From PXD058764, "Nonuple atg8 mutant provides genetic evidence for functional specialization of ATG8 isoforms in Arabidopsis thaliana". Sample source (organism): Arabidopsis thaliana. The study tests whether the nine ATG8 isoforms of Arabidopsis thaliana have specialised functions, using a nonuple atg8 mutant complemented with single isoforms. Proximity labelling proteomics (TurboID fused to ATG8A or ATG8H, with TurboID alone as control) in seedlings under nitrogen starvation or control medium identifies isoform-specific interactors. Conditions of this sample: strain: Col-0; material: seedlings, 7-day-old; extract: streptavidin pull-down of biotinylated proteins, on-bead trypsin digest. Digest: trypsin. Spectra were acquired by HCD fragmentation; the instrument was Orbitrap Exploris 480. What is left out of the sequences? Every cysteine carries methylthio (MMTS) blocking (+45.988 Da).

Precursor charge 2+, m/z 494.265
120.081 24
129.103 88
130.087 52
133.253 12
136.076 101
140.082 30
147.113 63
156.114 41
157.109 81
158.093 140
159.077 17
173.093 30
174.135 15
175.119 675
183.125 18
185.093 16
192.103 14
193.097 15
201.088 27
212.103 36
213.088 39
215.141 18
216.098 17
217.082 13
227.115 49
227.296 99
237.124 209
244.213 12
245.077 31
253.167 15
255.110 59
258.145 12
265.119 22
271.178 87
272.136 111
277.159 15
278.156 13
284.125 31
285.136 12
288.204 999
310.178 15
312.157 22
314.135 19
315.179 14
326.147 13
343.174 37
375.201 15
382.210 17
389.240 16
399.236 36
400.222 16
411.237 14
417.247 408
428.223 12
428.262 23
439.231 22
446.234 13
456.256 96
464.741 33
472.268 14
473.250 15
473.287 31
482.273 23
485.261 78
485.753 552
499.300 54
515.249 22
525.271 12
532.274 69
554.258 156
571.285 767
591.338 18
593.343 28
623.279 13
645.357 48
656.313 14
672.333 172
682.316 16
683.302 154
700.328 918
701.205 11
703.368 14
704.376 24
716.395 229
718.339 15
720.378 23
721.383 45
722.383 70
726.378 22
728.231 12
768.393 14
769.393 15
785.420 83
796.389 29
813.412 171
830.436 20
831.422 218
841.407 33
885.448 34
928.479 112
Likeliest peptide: RDAIDEIR (confidence 99%)
PTMs: none
Calculated monoisotopic mass: 986.5145 Da
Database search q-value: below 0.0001
Residues whose order the peaks leave open: none
Annotation: 157.109 = y1-H2O+; 158.093 = y1-NH3+; 175.119 = y1+; 217.082 = int DE-CO; 245.077 = int DE; 255.110 = b2-NH3+; 271.178 = y2-NH3+; 272.136 = b2+; 288.204 = y2+; 315.179 = a3+; 326.147 = b3-NH3+; 343.174 = b3+; 399.236 = y3-H2O+; 400.222 = y3-NH3+; 417.247 = y3+; 428.262 = a4+; 439.231 = b4-NH3+; 456.256 = b4+; 485.261 = precursor-H2O++; 485.753 = precursor-NH3++; 515.249 = y4-NH3+; 532.274 = y4+; 554.258 = b5-NH3+; 571.285 = b5+; 645.357 = y5+; 672.333 = a6+; 682.316 = b6-H2O+; 683.302 = b6-NH3+; 700.328 = b6+; 716.395 = y6+; 785.420 = a7+; 796.389 = b7-NH3+; 813.412 = b7+; 831.422 = y7+